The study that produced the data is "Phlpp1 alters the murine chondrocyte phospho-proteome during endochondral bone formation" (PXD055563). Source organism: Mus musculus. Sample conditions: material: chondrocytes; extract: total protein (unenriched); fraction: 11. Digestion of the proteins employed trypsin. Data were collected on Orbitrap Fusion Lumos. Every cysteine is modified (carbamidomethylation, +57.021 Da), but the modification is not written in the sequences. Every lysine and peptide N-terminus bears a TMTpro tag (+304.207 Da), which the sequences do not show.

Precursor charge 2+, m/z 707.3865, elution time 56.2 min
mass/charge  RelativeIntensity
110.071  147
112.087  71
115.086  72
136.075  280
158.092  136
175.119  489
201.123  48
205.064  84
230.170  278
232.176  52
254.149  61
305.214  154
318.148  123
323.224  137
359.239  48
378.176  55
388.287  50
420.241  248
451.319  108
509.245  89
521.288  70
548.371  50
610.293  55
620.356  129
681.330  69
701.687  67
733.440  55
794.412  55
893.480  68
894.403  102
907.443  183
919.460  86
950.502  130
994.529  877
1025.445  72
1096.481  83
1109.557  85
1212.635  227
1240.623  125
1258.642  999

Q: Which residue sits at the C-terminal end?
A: Arginine (R).

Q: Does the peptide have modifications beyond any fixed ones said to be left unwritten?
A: Yes, namely deamidation on N1.

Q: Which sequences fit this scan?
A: N[+0.9840]TVIATGGYGR - confident

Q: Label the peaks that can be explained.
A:
175.119: y1
509.245: y5
610.293: y6
681.330: y7
794.412: y8
893.480: y9
994.529: y10
420.241: b1
521.288: b2
620.356: b3
733.440: b4
158.092: y1-NH3
378.176: y3-NH3
201.123: int(TV)
112.087: imm(R-NH3)
136.075: imm(Y)
305.214: cleaved tag